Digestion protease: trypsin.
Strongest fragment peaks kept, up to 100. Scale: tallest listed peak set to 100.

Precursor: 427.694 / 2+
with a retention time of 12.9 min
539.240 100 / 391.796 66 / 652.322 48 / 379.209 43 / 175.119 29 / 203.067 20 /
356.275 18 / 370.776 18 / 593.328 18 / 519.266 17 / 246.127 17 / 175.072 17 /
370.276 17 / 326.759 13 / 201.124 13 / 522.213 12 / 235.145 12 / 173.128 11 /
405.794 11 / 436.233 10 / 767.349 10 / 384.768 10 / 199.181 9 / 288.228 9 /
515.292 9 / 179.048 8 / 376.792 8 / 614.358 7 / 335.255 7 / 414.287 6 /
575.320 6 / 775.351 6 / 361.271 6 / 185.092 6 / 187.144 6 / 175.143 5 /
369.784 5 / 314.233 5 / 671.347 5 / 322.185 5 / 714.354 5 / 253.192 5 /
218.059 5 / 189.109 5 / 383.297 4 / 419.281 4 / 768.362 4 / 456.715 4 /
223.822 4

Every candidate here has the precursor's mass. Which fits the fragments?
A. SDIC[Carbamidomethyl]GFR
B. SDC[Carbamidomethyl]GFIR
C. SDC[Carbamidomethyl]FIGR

Answer: A, SDIC[Carbamidomethyl]GFR. The b and y ion matches total 7 for A, 4 for B and 4 for C.

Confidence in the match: almost certain
Explained peaks:
| m/z | ion |
|---|---|
| 539.240 | y(4)+ |
| 652.322 | y(5)+ |
| 379.209 | y(3)+ |
| 175.119 | y(1)+ |
| 203.067 | b(2)+ |
| 175.072 | a(2)+ |
| 522.213 | y(4)-NH3+ |
| 767.349 | y(6)+ |
| 322.185 | y(2)+ |
| 218.059 | internal C[Carbamidomethyl]G |